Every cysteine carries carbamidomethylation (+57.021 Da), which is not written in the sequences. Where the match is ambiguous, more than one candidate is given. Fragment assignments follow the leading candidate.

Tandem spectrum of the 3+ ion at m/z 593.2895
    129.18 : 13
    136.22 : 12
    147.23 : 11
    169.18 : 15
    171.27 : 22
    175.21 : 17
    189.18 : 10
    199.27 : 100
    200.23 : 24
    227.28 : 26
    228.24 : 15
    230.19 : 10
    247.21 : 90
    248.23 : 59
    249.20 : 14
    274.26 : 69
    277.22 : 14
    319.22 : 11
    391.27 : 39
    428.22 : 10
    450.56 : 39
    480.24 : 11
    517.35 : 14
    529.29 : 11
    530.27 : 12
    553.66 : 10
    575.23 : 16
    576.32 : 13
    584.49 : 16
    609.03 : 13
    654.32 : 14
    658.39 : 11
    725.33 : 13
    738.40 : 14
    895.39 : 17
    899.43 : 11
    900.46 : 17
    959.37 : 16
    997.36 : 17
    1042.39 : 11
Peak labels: {"175.21": "y(1)", "274.26": "y(2)", "517.35": "y(4)", "654.32": "y(5)", "725.33": "y(6)", "959.37": "y(8)", "480.24": "y(8)^2", "227.28": "b(2)", "609.03": "y(10)-18^2", "199.27": "a(2)"}
Proposed peptides:
#1 LIESTQFSM(+15.99)AHQDVR - 0.99
Calculated monoisotopic mass: 1776.8465 Da

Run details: Sample source (organism): Salmonella phage SPN3US. The sample: material: cells; medium: M9CA medium with glucose. Protease used: trypsin. The instrument in this experiment was Orbitrap Fusion Lumos. MS2 resolution: low (0.5 m/z tolerance).